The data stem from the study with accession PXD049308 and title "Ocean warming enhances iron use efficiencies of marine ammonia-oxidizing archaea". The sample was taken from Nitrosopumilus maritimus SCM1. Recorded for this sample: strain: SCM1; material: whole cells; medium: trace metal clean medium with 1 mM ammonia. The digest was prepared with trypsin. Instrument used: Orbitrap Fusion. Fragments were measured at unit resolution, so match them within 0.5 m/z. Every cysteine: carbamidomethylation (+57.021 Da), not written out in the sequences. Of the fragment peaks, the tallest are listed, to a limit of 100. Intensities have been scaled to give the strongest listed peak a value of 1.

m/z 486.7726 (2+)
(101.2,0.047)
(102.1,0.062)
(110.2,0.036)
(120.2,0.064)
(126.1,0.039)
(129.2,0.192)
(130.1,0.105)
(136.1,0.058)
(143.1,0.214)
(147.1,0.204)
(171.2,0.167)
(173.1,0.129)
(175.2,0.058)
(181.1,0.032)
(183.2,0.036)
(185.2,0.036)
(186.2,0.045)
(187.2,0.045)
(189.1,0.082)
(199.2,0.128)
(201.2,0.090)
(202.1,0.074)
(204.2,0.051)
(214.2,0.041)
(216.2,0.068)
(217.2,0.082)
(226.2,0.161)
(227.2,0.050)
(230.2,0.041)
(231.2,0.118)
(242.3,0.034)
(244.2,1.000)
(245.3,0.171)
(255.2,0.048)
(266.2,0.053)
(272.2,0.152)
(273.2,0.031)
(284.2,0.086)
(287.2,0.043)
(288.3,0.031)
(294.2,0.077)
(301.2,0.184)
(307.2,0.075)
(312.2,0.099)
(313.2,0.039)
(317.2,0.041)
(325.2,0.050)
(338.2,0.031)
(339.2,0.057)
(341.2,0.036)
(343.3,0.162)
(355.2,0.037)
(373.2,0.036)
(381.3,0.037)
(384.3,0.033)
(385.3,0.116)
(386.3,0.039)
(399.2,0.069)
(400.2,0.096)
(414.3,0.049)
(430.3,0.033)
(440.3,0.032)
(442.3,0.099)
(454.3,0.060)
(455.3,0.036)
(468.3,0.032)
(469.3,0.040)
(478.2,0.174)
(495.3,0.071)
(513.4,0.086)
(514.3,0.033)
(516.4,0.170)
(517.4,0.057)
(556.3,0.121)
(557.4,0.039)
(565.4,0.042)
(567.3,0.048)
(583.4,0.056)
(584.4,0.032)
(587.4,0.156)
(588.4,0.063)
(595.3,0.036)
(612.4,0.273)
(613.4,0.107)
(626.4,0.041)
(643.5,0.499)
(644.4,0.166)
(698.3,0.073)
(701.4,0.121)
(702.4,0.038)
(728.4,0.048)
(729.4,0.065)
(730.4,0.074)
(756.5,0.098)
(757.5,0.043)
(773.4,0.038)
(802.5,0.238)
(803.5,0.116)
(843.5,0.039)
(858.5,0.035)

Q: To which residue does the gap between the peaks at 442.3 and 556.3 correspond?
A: For a gap of 114.0, the match is asparagine (N), with residue mass 114.0.

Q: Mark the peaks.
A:
147.1  y1
244.2  y2
343.3  y3
442.3  y4
556.3  y5
643.5  y6
756.5  y7
843.5  y8
217.2  b2
729.4  b7
129.2  y1-H2O
226.2  y2-H2O
325.2  y3-H2O
626.4  y6-NH3
199.2  b2-H2O
312.2  b3-H2O
399.2  b4-H2O
513.4  b5-H2O
612.4  b6-H2O
102.1  a1
189.1  a2
701.4  a7
557.4  y5 iso1
613.4  b6-H2O iso1
644.4  y6 iso1
757.5  y7 iso1

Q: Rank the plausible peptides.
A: ESISNVVPK [0.99]

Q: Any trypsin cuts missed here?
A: Zero.

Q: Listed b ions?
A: b2 and b7.

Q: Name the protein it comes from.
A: AAA family ATPase, CDC48 subfamily (Nmar_1223, A9A5W4), residues 705 to 713.